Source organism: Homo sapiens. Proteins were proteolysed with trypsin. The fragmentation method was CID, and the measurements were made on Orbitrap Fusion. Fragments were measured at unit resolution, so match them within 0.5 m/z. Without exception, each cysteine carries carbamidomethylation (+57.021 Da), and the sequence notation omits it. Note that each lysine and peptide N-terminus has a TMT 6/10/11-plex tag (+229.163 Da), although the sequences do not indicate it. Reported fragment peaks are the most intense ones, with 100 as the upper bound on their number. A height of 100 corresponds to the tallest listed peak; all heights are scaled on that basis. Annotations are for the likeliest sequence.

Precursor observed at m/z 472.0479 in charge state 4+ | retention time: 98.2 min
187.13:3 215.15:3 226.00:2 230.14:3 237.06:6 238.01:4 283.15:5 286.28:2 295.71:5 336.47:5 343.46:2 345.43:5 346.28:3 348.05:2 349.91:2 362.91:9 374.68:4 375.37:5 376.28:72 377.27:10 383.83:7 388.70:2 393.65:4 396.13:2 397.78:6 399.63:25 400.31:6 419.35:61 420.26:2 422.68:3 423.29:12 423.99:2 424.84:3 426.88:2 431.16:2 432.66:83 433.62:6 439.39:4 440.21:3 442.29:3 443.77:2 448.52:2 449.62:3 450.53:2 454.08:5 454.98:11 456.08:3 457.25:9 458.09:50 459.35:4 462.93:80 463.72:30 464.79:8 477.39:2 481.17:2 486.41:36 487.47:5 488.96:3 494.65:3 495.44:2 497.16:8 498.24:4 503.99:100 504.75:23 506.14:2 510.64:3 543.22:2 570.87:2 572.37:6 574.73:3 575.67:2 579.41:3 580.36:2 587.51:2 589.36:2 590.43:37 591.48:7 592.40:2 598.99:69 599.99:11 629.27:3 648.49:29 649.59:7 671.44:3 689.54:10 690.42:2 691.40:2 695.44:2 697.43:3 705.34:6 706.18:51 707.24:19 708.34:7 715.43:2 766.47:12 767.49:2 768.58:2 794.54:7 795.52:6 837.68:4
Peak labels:
376.28: y1 +K
590.43: y3 +DV
689.54: y4 +V
598.99: b7^2
648.49: b8^2 +V
706.18: b9^2 +D
458.09: y6^2 or b4^2
486.41: y7^2 or b5^2
377.27: y1 13C
591.48: y3 13C
690.42: y4 13C
Best hit: VDLKGPQVDVK
Estimated probability: 95%
PTMs: only the fixed ones | Chemical formula: C77[13C]12H152N17[15N]3O23 | Theoretical neutral mass: 1884.1653 Da | Share of listed intensity explained: 33% | Cleavages seen: 4 of 10 | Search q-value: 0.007 | Taxon: Homo sapiens